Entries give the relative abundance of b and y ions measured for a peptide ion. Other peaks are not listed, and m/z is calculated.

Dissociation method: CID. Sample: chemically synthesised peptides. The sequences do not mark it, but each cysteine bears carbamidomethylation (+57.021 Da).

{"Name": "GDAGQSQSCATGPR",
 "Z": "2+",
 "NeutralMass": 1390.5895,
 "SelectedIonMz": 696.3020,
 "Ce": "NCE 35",
 "msms": [[244.093, 20, "b3"], [272.172, 172, "y2"], [301.114, 50, "b4"], [329.193, 646, "y3"], [429.173, 171, "b5"], [430.241, 479, "y4"], [482.219, 10, "y9^2+"], [501.278, 304, "y5"], [516.205, 86, "b6"], [546.249, 64, "y10^2+"], [574.759, 235, "y11^2+"], [610.278, 363, "y12^2+"], [644.263, 232, "b7"], [661.309, 366, "y6"], [667.791, 8, "y13^2+"], [731.295, 110, "b8"], [748.341, 770, "y7"], [876.399, 330, "y8"], [891.326, 100, "b9"], [962.363, 153, "b10"], [963.431, 999, "y9"], [1063.411, 317, "b11"], [1091.490, 42, "y10"], [1120.432, 92, "b12"], [1148.511, 36, "y11"], [1217.485, 16, "b13"], [1219.548, 4, "y12"]]}

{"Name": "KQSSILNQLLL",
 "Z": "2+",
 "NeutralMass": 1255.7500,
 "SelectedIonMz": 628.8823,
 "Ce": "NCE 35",
 "msms": [[245.186, 37, "y2"], [257.161, 9, "b2"], [329.200, 9, "b6^2+"], [344.193, 9, "b3"], [358.270, 12, "y3"], [386.222, 4, "b7^2+"], [431.225, 11, "b4"], [450.251, 12, "b8^2+"], [486.329, 19, "y4"], [506.793, 133, "b9^2+"], [544.309, 48, "b5"], [563.335, 999, "b10^2+"], [600.372, 241, "y5"], [657.393, 47, "b6"], [713.456, 27, "y6"], [771.436, 21, "b7"], [826.540, 10, "y7"], [899.495, 25, "b8"], [913.572, 13, "y8"], [1000.604, 11, "y9"], [1012.579, 121, "b9"], [1125.663, 34, "b10"], [1128.662, 8, "y10"]]}

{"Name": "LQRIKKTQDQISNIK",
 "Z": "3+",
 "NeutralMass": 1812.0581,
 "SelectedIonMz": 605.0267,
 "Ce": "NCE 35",
 "msms": [[231.140, 4, "y4^2+"], [242.150, 34, "b2"], [256.171, 3, "b4^2+"], [260.197, 46, "y2"], [287.682, 2, "y5^2+"], [320.219, 8, "b5^2+"], [374.240, 40, "y3"], [384.266, 284, "b6^2+"], [398.251, 130, "b3"], [409.224, 17, "y7^2+"], [434.790, 47, "b7^2+"], [461.272, 150, "y4"], [473.254, 58, "y8^2+"], [498.819, 83, "b8^2+"], [511.335, 92, "b4"], [523.777, 48, "y9^2+"], [556.333, 419, "b9^2+"], [574.356, 168, "y5"], [587.825, 222, "y10^2+"], [620.362, 106, "b10^2+"], [639.430, 331, "b5"], [651.872, 19, "y11^2+"], [676.904, 276, "b11^2+"], [702.414, 320, "y6"], [708.414, 60, "y12^2+"], [720.420, 150, "b12^2+"], [767.525, 218, "b6"], [777.442, 999, "b13^2+"], [786.465, 67, "y13^2+"], [817.441, 243, "y7"], [833.984, 944, "b14^2+"], [850.494, 38, "y14^2+"], [868.573, 21, "b7"], [945.500, 94, "y8"], [996.631, 17, "b8"], [1046.548, 118, "y9"], [1111.658, 35, "b9"], [1174.643, 11, "y10"], [1239.717, 3, "b10"], [1352.801, 5, "b11"], [1415.822, 1, "y12"]]}

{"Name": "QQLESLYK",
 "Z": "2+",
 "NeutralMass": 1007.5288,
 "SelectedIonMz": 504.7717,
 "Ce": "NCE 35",
 "msms": [[147.113, 153, "y1"], [257.124, 72, "b2"], [310.176, 574, "y2"], [370.208, 76, "b3"], [423.260, 887, "y3"], [499.251, 13, "b4"], [510.292, 999, "y4"], [639.335, 915, "y5"], [699.367, 23, "b6"], [752.419, 640, "y6"], [862.430, 174, "b7"], [880.477, 157, "y7"]]}

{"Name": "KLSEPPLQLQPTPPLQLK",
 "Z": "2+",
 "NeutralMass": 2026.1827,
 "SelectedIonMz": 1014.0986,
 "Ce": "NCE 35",
 "msms": [[329.218, 12, "b3"], [388.255, 26, "y3"], [458.261, 173, "b4"], [501.340, 21, "y4"], [511.306, 10, "y9^2+"], [555.314, 27, "b5"], [598.392, 51, "y5"], [616.356, 22, "b11^2+"], [631.877, 12, "y11^2+"], [652.366, 38, "b6"], [688.419, 11, "y12^2+"], [695.445, 845, "y6"], [715.406, 22, "b13^2+"], [736.945, 20, "y13^2+"], [763.932, 47, "b14^2+"], [765.451, 160, "b7"], [796.493, 52, "y7"], [820.475, 27, "b15^2+"], [884.504, 110, "b16^2+"], [893.509, 999, "b8"], [893.545, 999, "y8"], [941.046, 221, "b17^2+"], [950.051, 209, "y17^2+"], [1006.593, 144, "b9"], [1021.604, 25, "y9"], [1134.652, 779, "b10"], [1134.688, 779, "y10"], [1231.704, 36, "b11"], [1262.747, 120, "y11"], [1332.752, 549, "b12"], [1375.831, 25, "y12"], [1429.805, 27, "b13"], [1472.884, 152, "y13"], [1526.858, 33, "b14"], [1569.936, 946, "y14"], [1639.942, 82, "b15"], [1698.979, 29, "y15"], [1768.000, 49, "b16"], [1786.011, 44, "y16"], [1881.084, 15, "b17"], [1899.095, 11, "y17"]]}

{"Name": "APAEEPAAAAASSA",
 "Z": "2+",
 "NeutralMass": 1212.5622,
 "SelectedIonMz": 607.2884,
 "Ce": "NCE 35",
 "msms": [[177.087, 49, "y2"], [240.134, 36, "b3"], [264.119, 178, "y3"], [335.156, 196, "y4"], [369.177, 108, "b4"], [406.193, 577, "y5"], [477.230, 788, "y6"], [498.219, 518, "b5"], [548.267, 780, "y7"], [619.305, 30, "y8"], [666.309, 213, "b7"], [716.357, 336, "y9"], [737.346, 930, "b8"], [808.384, 999, "b9"], [845.400, 100, "y10"], [879.421, 663, "b10"], [950.458, 633, "b11"], [974.443, 11, "y11"], [1037.490, 293, "b12"], [1045.480, 3, "y12"], [1124.522, 10, "b13"], [1142.532, 2, "y13"]]}

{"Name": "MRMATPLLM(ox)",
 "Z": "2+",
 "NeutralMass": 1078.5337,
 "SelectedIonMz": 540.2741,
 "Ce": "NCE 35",
 "msms": [[166.053, 168, "y1"], [245.617, 1, "b4^2+"], [279.137, 286, "y2"], [288.149, 20, "b2"], [296.141, 1, "b5^2+"], [344.667, 3, "b6^2+"], [392.221, 21, "y3"], [401.209, 20, "b7^2+"], [419.189, 19, "b3"], [457.751, 155, "b8^2+"], [474.754, 5, "y8^2+"], [489.274, 999, "y4"], [490.226, 335, "b4"], [590.322, 126, "y5"], [591.274, 946, "b5"], [661.359, 9, "y6"], [688.327, 3, "b6"], [792.399, 28, "y7"], [801.411, 408, "b7"], [914.495, 741, "b8"], [948.501, 5, "y8"]]}

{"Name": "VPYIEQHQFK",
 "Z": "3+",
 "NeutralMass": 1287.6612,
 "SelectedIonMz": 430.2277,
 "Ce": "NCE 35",
 "msms": [[147.113, 3, "y1"], [197.128, 29, "b2"], [280.153, 5, "y4^2+"], [294.181, 4, "y2"], [344.182, 29, "y5^2+"], [360.192, 8, "b3"], [408.704, 18, "y6^2+"], [465.246, 43, "y7^2+"], [473.276, 9, "b4"], [498.251, 10, "b8^2+"], [546.777, 395, "y8^2+"], [559.299, 11, "y4"], [571.785, 24, "b9^2+"], [595.304, 999, "y9^2+"], [602.318, 22, "b5"], [687.357, 5, "y5"], [730.377, 5, "b6"], [816.400, 8, "y6"], [929.484, 4, "y7"]]}

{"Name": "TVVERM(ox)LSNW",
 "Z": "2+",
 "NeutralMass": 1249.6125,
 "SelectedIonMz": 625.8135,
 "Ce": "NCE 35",
 "msms": [[201.123, 58, "b2"], [205.097, 589, "y1"], [293.171, 9, "b5^2+"], [300.192, 28, "b3"], [319.140, 110, "y2"], [406.172, 151, "y3"], [423.231, 26, "b7^2+"], [429.234, 30, "b4"], [466.747, 24, "b8^2+"], [476.221, 12, "y7^2+"], [519.256, 86, "y4"], [525.755, 407, "y8^2+"], [585.336, 157, "b5"], [666.292, 26, "y5"], [732.371, 999, "b6"], [822.393, 57, "y6"], [845.455, 720, "b7"], [932.487, 246, "b8"], [951.435, 100, "y7"], [1046.530, 218, "b9"], [1050.504, 215, "y8"], [1149.572, 1, "y9"]]}

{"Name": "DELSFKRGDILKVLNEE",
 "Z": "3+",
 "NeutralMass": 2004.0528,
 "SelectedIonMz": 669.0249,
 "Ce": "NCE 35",
 "msms": [[245.077, 343, "b2"], [277.103, 44, "y2"], [358.161, 101, "b3"], [366.200, 2, "y6^2+"], [391.146, 68, "y3"], [422.742, 8, "y7^2+"], [438.732, 50, "b7^2+"], [445.193, 65, "b4"], [467.243, 61, "b8^2+"], [479.284, 20, "y8^2+"], [504.230, 72, "y4"], [524.757, 779, "b9^2+"], [536.798, 17, "y9^2+"], [565.309, 33, "y10^2+"], [581.299, 157, "b10^2+"], [592.261, 26, "b5"], [603.298, 100, "y5"], [637.841, 148, "b11^2+"], [643.359, 206, "y11^2+"], [701.888, 209, "b12^2+"], [707.407, 196, "y12^2+"], [720.356, 29, "b6"], [731.393, 157, "y6"], [751.422, 257, "b13^2+"], [780.941, 296, "y13^2+"], [807.964, 767, "b14^2+"], [824.457, 999, "y14^2+"], [844.477, 166, "y7"], [864.986, 451, "b15^2+"], [876.457, 30, "b7"], [880.999, 604, "y15^2+"], [929.507, 775, "b16^2+"], [933.479, 12, "b8"], [945.520, 28, "y16^2+"], [957.562, 344, "y8"], [1048.506, 44, "b9"], [1072.589, 10, "y9"], [1129.610, 48, "y10"], [1161.590, 25, "b10"], [1274.674, 35, "b11"], [1285.711, 6, "y11"], [1402.769, 5, "b12"], [1413.806, 3, "y12"], [1501.837, 2, "b13"]]}

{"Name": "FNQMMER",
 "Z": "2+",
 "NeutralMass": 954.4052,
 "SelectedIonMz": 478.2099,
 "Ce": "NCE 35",
 "msms": [[175.119, 132, "y1"], [262.119, 456, "b2"], [283.625, 9, "y4^2+"], [304.162, 220, "y2"], [347.654, 124, "y5^2+"], [390.177, 229, "b3"], [404.676, 147, "y6^2+"], [435.202, 546, "y3"], [521.218, 119, "b4"], [566.242, 673, "y4"], [652.258, 126, "b5"], [694.301, 999, "y5"], [781.301, 82, "b6"], [808.344, 224, "y6"]]}

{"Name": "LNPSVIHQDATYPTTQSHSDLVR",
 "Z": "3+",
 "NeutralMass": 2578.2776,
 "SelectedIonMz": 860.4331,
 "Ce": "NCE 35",
 "msms": [[274.187, 17, "y2"], [295.169, 9, "y5^2+"], [325.187, 126, "b3"], [381.219, 9, "b7^2+"], [387.271, 89, "y3"], [407.214, 24, "y7^2+"], [412.219, 13, "b4"], [445.248, 11, "b8^2+"], [471.244, 27, "y8^2+"], [502.298, 31, "y4"], [511.287, 37, "b5"], [521.767, 72, "y9^2+"], [538.280, 20, "b10^2+"], [572.291, 10, "y10^2+"], [588.804, 28, "b11^2+"], [589.330, 131, "y5"], [620.818, 510, "y11^2+"], [624.372, 43, "b6"], [670.336, 43, "b12^2+"], [702.349, 194, "y12^2+"], [718.862, 30, "b13^2+"], [726.389, 109, "y6"], [752.873, 54, "y13^2+"], [761.430, 95, "b7"], [769.386, 57, "b14^2+"], [788.392, 212, "y14^2+"], [813.421, 217, "y7"], [845.905, 83, "y15^2+"], [889.489, 64, "b8"], [909.935, 204, "y16^2+"], [927.455, 10, "b17^2+"], [941.480, 100, "y8"], [978.464, 847, "y17^2+"], [995.984, 72, "b18^2+"], [1004.516, 65, "b9"], [1035.006, 637, "y18^2+"], [1039.500, 38, "b19^2+"], [1042.528, 86, "y9"], [1075.553, 49, "b10"], [1084.540, 132, "y19^2+"], [1097.014, 201, "b20^2+"], [1128.056, 105, "y20^2+"], [1143.575, 70, "y10"], [1153.556, 32, "b21^2+"], [1176.583, 999, "y21^2+"], [1176.601, 999, "b11"], [1203.090, 145, "b22^2+"], [1233.604, 14, "y22^2+"], [1240.628, 475, "y11"], [1339.664, 245, "b12"], [1403.691, 41, "y12"], [1436.717, 2, "b13"], [1504.739, 16, "y13"], [1537.765, 7, "b14"], [1575.776, 12, "y14"], [1638.812, 7, "b15"], [1690.803, 14, "y15"], [1766.871, 4, "b16"], [1818.862, 5, "y16"], [1853.903, 1, "b17"]]}